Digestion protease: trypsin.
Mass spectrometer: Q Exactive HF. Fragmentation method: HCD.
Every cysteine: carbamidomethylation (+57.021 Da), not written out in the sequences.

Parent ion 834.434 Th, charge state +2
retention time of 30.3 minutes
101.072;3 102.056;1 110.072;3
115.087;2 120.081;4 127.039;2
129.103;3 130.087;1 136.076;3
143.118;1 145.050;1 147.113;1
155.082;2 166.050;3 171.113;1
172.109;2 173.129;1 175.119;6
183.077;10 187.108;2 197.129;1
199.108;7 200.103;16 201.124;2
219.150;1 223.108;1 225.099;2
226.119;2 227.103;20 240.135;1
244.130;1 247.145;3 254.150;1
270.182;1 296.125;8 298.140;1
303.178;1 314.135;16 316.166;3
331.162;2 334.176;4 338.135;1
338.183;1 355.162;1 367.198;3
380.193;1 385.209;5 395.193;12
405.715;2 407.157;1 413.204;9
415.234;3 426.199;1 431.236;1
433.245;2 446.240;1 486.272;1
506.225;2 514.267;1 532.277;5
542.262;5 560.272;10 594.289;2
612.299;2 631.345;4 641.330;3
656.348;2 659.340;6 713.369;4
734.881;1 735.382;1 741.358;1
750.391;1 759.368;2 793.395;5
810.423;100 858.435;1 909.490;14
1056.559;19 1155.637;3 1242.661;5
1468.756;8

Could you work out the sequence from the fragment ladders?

For precursor m/z 834.434 and charge 2+: neutral mass 1666.853 Da.

For the y series, read from the C-terminus and start from water plus a proton (19.018):
y1 175.119: +156.101 = R
y2 303.178: +128.059 = Q
y3 431.236: +128.058 = Q
y5 656.348: +225.112 = a gap that could be P + Q
y6 713.369: +57.021 = G
y7 810.423: +97.054 = P
y8 909.490: +99.067 = V
y9 1056.559: +147.069 = F
y10 1155.637: +99.078 = V
y11 1242.661: +87.024 = S
y13 1468.756: +226.095 = a gap that could be E + P
Taking the last y ion from MH+ leaves 199.10 = a gap that could be A + Q

b ladder (N-terminus first), start = proton (1.007):
b2 200.103: +199.096 = a gap that could be A + Q
b4 426.199: +226.096 = a gap that could be E + P
b6 612.299: +186.100 = a gap that could be S + V
b7 759.368: +147.069 = F
b8 858.435: +99.067 = V

Combined: {199.096}{226.096}SVFVPG{225.112}QQR. These steps give only the mass of each gap.

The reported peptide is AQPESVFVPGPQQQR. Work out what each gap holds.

The gap of 199.096 is AQ, calculated 199.096.
The gap of 226.096 is PE, calculated 226.095.
The gap of 225.112 is PQ, calculated 225.111.
Peptide mass: 1666.843 Da (calculated).

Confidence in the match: 99%
Identified fragments: 101.07 = Q immonium, 102.06 = E immonium, 120.08 = F immonium, 155.08 = internal PG, 172.11 = a2, 175.12 = y1, 183.08 = b2-NH3, 187.11 = internal SV, 197.13 = internal VP, 199.11 = internal PE-CO, 200.10 = b2, 219.15 = internal VF-CO, 226.12 = internal QP, 227.10 = internal PE, 247.15 = internal VF, 254.15 = internal VPG, 296.13 = internal PES-H2O, 303.18 = y2, 314.14 = internal PES, 316.17 = internal SVF-H2O, 334.18 = internal SVF, 355.16 = internal QPE, 380.19 = internal PGPQ, 405.72 = y7++, 413.20 = internal PESV, 426.20 = b4, 431.24 = y3, 433.25 = internal SVFV, 560.27 = internal PESVF, 594.29 = b6-H2O, 612.30 = b6, 656.35 = y5, 659.34 = internal PESVFV, 713.37 = y6, 734.88 = y13++, 735.38 = y13++ iso1, 741.36 = b7-H2O, 759.37 = b7, 793.40 = y7-NH3, 810.42 = y7, 858.44 = b8, 909.49 = y8, 1056.56 = y9, 1155.64 = y10, 1242.66 = y11, 1468.76 = y13